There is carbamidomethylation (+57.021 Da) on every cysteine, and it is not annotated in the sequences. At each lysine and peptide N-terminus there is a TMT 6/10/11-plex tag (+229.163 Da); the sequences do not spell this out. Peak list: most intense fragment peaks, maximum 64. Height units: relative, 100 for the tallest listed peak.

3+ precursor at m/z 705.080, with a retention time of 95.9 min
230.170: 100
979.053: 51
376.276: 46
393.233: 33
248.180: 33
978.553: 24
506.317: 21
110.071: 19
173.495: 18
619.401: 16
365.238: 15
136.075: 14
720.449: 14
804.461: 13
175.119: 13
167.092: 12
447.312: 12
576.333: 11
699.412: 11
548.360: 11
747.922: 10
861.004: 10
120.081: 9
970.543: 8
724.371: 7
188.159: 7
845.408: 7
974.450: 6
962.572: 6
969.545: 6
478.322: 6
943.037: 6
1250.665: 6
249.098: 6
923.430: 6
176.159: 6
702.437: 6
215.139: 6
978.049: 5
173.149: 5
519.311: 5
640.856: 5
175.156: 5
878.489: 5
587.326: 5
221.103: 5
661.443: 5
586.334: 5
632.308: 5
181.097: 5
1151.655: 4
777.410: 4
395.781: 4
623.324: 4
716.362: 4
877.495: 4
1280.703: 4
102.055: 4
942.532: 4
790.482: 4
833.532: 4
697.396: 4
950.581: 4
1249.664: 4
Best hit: YILTLENSCGKK 0.99
Molecular formula: C86[13C]12H164N19[15N]3O26S
Calculated mass: 2112.2221 Da
Intensity explained: 50%
Bond coverage: 10 of 11
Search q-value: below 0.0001
Measured neutral mass: 2112.218 Da
Matched peaks:
ion	m/z
y(1) +K	376.28
y(3)²⁺ +GK	395.78
y(4) +C	950.58
y(5)²⁺ +S	519.31
y(6) +N	1151.66
y(6)²⁺	576.33
y(7) +E	1280.70
y(7)²⁺	640.86
y(8)²⁺ +L	697.40
y(9)²⁺ +T	747.92
y(10)²⁺ +L	804.46
y(11)²⁺ +I	861.00
b(1) +Y	393.23
b(2) +I	506.32
b(3) +L	619.40
b(4) +T	720.45
b(5) +L	833.53
b(6) +E	962.57
b(4)-H2O	702.44
a(1)	365.24
a(2)	478.32
Imm-E	102.06
Imm-Y	136.08
whole tag	230.17

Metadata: The sample is from Sus scrofa domesticus. Sample conditions: strain: Large White; material: myocardial tissue. The digesting enzyme was trypsin. MS instrument: Orbitrap Fusion | fragmentation: HCD.